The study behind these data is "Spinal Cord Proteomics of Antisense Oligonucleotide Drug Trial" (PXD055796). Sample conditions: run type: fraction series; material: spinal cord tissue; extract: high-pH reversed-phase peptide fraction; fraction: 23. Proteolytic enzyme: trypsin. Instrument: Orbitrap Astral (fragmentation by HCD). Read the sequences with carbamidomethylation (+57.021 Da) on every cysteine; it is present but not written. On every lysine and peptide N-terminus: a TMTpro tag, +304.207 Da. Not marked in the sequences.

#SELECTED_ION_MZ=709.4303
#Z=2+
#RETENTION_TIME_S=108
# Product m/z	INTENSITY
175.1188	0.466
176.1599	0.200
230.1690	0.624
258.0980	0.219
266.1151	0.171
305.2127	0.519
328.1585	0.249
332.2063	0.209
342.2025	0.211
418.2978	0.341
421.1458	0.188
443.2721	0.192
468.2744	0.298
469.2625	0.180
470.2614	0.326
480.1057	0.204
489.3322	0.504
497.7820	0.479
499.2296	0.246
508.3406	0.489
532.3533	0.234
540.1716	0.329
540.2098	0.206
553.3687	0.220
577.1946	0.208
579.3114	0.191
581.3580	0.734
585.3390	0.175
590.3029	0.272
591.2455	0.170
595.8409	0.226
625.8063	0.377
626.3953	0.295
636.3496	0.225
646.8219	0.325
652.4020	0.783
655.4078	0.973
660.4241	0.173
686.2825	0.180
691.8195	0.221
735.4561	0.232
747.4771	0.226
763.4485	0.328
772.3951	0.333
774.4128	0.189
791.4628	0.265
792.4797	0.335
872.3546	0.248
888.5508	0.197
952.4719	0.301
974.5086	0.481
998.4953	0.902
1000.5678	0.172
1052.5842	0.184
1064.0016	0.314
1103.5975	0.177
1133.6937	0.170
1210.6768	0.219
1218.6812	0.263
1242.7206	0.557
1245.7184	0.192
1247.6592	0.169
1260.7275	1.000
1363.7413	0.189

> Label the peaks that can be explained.
y3+ 655.4078
cleaved tag 305.2127
b2+ 489.3322
y2+ 508.3406
b1+ 418.2978
y4+ 792.4797
b4+ 763.4485
b3+ 626.3953
a4+ 735.4561
y6+ 1000.5678

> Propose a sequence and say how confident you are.
1) LAHHFGK: 0.95